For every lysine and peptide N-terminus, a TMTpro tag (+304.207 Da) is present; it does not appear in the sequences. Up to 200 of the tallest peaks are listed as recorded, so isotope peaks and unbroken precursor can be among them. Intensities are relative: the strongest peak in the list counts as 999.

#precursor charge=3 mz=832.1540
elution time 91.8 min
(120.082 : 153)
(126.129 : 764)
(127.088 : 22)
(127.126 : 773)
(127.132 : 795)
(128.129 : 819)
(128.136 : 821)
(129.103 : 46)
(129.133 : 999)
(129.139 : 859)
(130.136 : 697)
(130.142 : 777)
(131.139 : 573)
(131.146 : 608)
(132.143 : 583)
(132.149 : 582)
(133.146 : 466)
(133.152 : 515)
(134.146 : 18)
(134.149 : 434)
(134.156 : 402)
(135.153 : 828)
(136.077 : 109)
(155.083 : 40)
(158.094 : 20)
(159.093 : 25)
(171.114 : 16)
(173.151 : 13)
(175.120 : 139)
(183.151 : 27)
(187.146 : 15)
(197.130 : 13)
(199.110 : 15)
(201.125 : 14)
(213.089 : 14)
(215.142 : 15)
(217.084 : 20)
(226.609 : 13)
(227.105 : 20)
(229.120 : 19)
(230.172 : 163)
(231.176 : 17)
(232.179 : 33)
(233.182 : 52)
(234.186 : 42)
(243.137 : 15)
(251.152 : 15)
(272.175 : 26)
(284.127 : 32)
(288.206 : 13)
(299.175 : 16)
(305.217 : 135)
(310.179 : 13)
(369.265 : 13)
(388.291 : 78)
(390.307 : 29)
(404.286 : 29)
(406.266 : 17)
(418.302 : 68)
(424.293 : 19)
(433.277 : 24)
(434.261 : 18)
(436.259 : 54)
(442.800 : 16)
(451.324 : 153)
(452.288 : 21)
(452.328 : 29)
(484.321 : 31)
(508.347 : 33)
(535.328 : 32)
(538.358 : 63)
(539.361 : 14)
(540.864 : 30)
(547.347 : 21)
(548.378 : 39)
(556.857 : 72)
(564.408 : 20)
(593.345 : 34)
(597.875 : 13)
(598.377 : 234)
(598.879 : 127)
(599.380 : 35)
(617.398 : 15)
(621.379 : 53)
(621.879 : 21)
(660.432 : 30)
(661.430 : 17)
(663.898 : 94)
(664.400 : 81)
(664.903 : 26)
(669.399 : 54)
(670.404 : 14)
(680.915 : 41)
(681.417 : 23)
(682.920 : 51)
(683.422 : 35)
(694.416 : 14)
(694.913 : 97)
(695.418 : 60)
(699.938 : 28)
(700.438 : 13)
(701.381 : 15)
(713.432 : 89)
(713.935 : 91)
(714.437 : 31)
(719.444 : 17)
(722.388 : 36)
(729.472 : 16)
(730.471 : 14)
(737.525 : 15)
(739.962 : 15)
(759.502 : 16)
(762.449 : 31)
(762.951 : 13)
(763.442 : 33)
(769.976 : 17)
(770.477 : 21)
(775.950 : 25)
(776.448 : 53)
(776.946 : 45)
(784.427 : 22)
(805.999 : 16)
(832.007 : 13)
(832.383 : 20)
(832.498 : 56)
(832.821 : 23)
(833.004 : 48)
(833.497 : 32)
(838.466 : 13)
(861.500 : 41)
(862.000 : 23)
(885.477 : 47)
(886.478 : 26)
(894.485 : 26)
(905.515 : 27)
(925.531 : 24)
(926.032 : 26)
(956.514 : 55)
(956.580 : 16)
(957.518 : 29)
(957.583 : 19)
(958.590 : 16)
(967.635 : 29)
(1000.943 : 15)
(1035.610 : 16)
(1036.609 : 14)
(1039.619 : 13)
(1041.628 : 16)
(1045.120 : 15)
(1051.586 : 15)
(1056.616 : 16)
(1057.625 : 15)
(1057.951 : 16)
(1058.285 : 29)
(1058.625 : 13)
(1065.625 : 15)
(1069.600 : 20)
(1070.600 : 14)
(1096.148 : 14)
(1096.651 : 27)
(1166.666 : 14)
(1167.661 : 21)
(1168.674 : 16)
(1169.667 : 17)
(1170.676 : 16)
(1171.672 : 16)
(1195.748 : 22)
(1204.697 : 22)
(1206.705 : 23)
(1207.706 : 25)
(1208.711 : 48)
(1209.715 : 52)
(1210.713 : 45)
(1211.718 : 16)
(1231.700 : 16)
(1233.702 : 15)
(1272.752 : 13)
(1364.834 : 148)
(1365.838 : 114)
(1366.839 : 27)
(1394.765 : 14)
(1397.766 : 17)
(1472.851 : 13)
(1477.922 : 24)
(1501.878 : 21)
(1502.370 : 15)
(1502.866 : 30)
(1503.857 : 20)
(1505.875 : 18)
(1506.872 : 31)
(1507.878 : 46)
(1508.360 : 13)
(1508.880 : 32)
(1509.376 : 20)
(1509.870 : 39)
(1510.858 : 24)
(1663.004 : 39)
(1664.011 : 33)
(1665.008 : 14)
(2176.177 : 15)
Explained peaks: reporter ion at 129.133; reporter ion at 129.139; reporter ion at 135.153; reporter ion at 128.136; reporter ion at 128.129; reporter ion at 127.132; reporter ion at 130.142; reporter ion at 127.126; reporter ion at 126.129; reporter ion at 130.136; reporter ion at 131.146; reporter ion at 132.143; reporter ion at 132.149; reporter ion at 131.139; reporter ion at 133.152; reporter ion at 133.146; reporter ion at 134.149; reporter ion at 134.156; b(5) 2+ at 598.377; y(1) at 451.324; intact tag at 305.217; b(5) 2+ 13C at 598.879; b(6) 2+ at 663.898; b(7) 2+ 13C at 713.935; b(7) 2+ at 713.432; b(6) 2+ 13C at 664.400; y(2) at 538.358; y(6) at 956.514; y(3) at 669.399; y(5) at 885.477; b(5) 2+ 13C2 at 599.380; b(7) 2+ 13C2 at 714.437; b(3) 2+ at 484.321; b(4) 2+ at 540.864; y(1) 13C at 452.328; y(6) 13C at 957.518; b(3) at 967.635; b(6) 2+ 13C2 at 664.903; y(5) 13C at 886.478; y(4) at 784.427; b(5) at 1195.748; b(8) 2+ 13C at 770.477; y(7) at 1069.600; reporter ion at 134.146; b(8) 2+ at 769.976; y(7)-H2O at 1051.586; b(1) at 737.525; y(2) 13C at 539.361; y(3) 13C at 670.404; y(7) 13C at 1070.600; b(1) 2+ at 369.265
Best match: KMVIDMVLATDMSK [98%]
Mods: only the fixed ones
Calculated mass: 2493.4190 Da
Mass error: +8.5 ppm
Matched intensity: 76%
Bonds covered: 12 of 13
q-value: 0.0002
Measured neutral mass: 2493.440 Da
Order not fixed by the main ion series: M2-V3

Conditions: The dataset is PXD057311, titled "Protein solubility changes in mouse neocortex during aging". The sample was taken from Mus musculus. Conditions of this sample: run type: fraction series; material: neocortex; fraction: basic pH fraction 42. Digestion: trypsin. MS instrument: Orbitrap Exploris 480 | fragmentation: HCD.